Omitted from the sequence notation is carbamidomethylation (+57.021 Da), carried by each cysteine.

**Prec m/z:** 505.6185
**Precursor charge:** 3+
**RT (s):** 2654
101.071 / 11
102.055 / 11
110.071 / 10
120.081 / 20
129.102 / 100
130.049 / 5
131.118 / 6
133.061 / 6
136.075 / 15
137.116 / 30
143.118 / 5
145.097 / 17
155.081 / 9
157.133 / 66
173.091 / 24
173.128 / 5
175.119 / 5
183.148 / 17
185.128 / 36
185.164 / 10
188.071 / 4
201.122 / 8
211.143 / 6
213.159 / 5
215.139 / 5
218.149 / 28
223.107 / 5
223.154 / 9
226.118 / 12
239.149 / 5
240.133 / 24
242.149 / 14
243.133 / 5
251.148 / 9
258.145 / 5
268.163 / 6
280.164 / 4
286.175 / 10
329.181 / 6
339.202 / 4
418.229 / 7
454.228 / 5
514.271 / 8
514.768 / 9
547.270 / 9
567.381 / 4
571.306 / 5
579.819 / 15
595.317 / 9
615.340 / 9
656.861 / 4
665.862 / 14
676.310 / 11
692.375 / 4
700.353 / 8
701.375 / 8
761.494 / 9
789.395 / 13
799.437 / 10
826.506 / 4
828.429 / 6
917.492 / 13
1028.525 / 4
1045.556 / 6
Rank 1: LATALQKLEEAEKA (very high, 99%)
PTMs: none; Explained intensity: 42%; Backbone bonds with an ion: 11 of 13; Measured neutral mass: 1513.834 Da; Order taken from the database: A11-E12, K13-A14
Fragment annotation: y2 = 218.149; y4 = 418.229; y5 = 547.270; y6 = 676.310; y7 = 789.395; y8 = 917.492; y9 = 1045.556; y10++ = 579.819; y11++ = 615.340; y12++ = 665.862; y13++ = 701.375; b2 = 185.128; b3 = 286.175; y2-NH3 = 201.122; y3-H2O = 329.181; y9-NH3 = 1028.525; y9-H2O++ = 514.271; y9-NH3++ = 514.768; y10-NH3++ = 571.306; y12-H2O++ = 656.861; y13-H2O++ = 692.375; b3-H2O = 268.163; b4-H2O = 339.202; a2 = 157.133; immonium Q = 101.071; immonium E = 102.055

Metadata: The sample was taken from Homo sapiens. Sample details: material: cell lysate; method: SILAC, Q Exactive; silac pair: MCF-10A vs MCF-7. Acquired with HCD fragmentation.